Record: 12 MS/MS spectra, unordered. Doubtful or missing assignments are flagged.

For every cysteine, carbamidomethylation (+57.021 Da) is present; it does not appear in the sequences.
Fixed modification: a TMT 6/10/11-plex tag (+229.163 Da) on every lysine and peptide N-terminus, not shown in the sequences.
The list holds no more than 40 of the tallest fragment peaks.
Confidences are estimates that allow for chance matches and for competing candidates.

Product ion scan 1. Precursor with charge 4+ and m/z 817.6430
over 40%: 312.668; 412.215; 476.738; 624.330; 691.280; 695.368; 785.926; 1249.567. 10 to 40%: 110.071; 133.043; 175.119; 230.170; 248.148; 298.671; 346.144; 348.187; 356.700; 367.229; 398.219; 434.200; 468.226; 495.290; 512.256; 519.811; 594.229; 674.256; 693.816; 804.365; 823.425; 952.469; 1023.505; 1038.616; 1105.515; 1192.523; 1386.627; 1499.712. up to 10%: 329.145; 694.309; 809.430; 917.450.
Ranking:
- HQEAQEACSSQGLILHGSGMLLPCGSDR (almost certain, 99%)
Chemical formula: C131[13C]4H220N41[15N]O46S3; Bonds covered: 17 of 27; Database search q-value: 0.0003; Protein: Amyloid beta precursor like protein 1 (APLP1, P51693); Protein positions: 174-201; Stretches of unproven order: C8-I14, G17-S18, G19-M20, G25-D27
Peak identities:
110.07 → imm H
133.04 → imm C(cam)
175.12 → y1
230.17 → intact tag
248.15 → b2²⁺
312.67 → b3²⁺
329.15 → internal QEA
346.14 → y6²⁺
348.19 → b4²⁺
367.23 → b1
412.22 → b5²⁺
434.20 → y4
468.23 → b6-NH3²⁺
476.74 → b6²⁺
495.29 → b2
512.26 → b7²⁺
594.23 → y5
624.33 → b3
674.26 → y6-NH3
691.28 → y6
693.82 → y13²⁺
695.37 → b4
804.37 → y7
823.43 → b5
917.45 → y8
952.47 → b6
1023.51 → b7
1105.52 → y10
1249.57 → y12
1386.63 → y13
1499.71 → y14

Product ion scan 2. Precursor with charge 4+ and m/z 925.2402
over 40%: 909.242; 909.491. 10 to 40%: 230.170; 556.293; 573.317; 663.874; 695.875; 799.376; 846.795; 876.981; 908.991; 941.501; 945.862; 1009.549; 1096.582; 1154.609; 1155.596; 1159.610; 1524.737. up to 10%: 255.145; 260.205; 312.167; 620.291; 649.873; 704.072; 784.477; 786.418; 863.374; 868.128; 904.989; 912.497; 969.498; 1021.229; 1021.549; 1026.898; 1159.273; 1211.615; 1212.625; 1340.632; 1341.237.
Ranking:
- GM[+15.9949]ADQDGLKPTIDKPSEDSPPLEMLGPR (highly likely, 90%)
Chemical formula: C151[13C]12H268N37[15N]3O52S2; Bonds covered: 10 of 27; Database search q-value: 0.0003; Protein: Inter-alpha-trypsin inhibitor heavy chain H1 (ITIH1, P19827); Protein positions: 613-640; Stretches of unproven order: G1-D4, Q5-D6, G7-K9, P10-D13, P15-E17, P21-E23, M24-R28
Peak identities:
230.17 → intact tag
255.15 → y2-NH3
312.17 → y3-NH3
556.29 → y5-NH3
573.32 → y5
620.29 → b4
695.88 → b9²⁺
784.48 → internal PTIDK
786.42 → b11-NH3²⁺
799.38 → b6-CH4SO
863.37 → b6
868.13 → b18³⁺
909.24 → precursor-CH4SO⁴⁺
909.49 → precursor-CH4SO⁴⁺ isotope
912.50 → y8
941.50 → y15²⁺
945.86 → y22³⁺
1009.55 → y9
1026.90 → y24³⁺
1096.58 → y10
1154.61 → y19²⁺
1211.62 → y11
1212.63 → y11 isotope
1524.74 → y14

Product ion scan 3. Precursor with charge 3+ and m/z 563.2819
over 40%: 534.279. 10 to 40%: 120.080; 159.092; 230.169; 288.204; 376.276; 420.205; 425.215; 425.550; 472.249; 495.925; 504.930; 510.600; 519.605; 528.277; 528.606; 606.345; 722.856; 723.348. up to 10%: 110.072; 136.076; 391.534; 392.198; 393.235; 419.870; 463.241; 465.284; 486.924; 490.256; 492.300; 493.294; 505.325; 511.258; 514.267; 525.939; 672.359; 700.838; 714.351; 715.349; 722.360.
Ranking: no confident match

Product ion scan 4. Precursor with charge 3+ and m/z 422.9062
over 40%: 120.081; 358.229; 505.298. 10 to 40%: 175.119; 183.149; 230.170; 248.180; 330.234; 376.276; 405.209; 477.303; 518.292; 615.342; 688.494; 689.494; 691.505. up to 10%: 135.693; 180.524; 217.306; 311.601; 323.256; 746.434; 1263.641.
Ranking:
- GAFFPLTER (highly likely, 95%)
Chemical formula: C57[13C]4H92N13[15N]O15; Bonds covered: 6 of 8; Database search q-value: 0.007; Protein: Phospholipid transfer protein (PLTP, P55058); Protein positions: 236-244; Stretches of unproven order: G1-A2, T7-E8
Peak identities:
120.08 → imm F
175.12 → y1
230.17 → intact tag
330.23 → a2
358.23 → b2
405.21 → y3
477.30 → a3
505.30 → b3
518.29 → y4
615.34 → y5

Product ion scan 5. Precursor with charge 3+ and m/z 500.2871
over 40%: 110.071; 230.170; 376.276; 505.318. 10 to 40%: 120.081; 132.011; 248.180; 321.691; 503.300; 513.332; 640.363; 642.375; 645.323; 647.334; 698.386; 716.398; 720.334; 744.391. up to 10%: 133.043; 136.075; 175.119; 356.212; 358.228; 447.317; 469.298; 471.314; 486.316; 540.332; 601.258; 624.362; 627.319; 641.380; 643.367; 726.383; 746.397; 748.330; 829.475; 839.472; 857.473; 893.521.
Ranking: unassigned

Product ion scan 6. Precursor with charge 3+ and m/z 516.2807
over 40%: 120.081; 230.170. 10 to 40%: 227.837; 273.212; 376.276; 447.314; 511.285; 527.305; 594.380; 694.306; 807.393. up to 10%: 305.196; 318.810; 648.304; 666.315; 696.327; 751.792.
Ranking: no reliable match

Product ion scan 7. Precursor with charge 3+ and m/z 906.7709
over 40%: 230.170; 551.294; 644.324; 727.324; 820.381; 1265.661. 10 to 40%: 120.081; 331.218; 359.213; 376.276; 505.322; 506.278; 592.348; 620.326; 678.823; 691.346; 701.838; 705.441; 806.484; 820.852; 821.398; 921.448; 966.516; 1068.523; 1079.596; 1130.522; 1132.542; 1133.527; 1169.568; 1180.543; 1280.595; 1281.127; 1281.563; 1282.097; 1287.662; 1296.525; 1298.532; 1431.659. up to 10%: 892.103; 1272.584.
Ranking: unidentified

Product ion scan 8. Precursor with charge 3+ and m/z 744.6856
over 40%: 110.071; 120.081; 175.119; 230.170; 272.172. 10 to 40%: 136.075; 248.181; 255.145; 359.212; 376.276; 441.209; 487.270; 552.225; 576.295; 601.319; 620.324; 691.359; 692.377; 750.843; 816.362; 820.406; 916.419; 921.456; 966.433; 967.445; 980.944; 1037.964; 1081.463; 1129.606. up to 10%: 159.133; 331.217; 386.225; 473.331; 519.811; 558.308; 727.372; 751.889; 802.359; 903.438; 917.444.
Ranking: none found

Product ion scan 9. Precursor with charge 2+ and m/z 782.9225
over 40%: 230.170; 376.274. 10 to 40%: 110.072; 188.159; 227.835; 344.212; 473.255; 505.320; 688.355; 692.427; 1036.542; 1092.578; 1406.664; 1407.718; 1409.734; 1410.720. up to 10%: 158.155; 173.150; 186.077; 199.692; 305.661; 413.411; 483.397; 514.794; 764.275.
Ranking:
- NEGGTWSVEK (highly likely, 85%)
Chemical formula: C63[13C]8H111N15[15N]2O22; Bonds covered: 5 of 9; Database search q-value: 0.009; Protein: Methanethiol oxidase (SELENBP1, Q13228); Protein positions: 280-289; Stretches of unproven order: G3-T5, W6-V8
Peak identities:
230.17 → intact tag
344.21 → b1
376.27 → y1
473.26 → b2
505.32 → y2
688.36 → b5
1092.58 → y8

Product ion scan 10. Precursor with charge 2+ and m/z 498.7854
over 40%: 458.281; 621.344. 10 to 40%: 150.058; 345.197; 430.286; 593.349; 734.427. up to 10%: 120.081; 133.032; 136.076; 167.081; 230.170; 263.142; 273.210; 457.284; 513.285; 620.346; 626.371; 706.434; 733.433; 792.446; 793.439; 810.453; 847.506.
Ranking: unassigned

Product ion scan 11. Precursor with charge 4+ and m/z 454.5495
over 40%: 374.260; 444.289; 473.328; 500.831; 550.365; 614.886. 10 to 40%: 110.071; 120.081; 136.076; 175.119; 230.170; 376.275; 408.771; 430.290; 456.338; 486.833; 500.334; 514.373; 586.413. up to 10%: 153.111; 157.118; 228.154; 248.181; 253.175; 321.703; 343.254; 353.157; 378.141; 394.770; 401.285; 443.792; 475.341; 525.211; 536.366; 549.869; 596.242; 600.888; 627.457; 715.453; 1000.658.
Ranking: none found

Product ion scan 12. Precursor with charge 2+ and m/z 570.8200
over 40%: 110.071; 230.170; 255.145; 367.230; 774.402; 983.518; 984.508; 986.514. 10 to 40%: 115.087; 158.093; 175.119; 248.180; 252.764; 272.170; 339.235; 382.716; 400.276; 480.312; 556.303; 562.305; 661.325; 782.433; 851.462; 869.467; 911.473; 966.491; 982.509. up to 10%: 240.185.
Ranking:
- HLTSNSPR (more likely than not, 75%)
Peak identities:
110.07 → imm H
158.09 → y1-NH3
175.12 → y1
230.17 → intact tag
255.15 → y2-NH3
272.17 → y2
339.24 → a1
367.23 → b1
382.72 → b5-H2O²⁺
480.31 → b2
562.31 → precursor-NH3²⁺
661.33 → y6
774.40 → y7
782.43 → b5
851.46 → b6-H2O
869.47 → b6

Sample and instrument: In terms of species, the sample is from Homo sapiens. Sample conditions: material: vitreous humor. Peptides were generated by digestion with trypsin. Instrument = Orbitrap Exploris 480; fragmentation = HCD.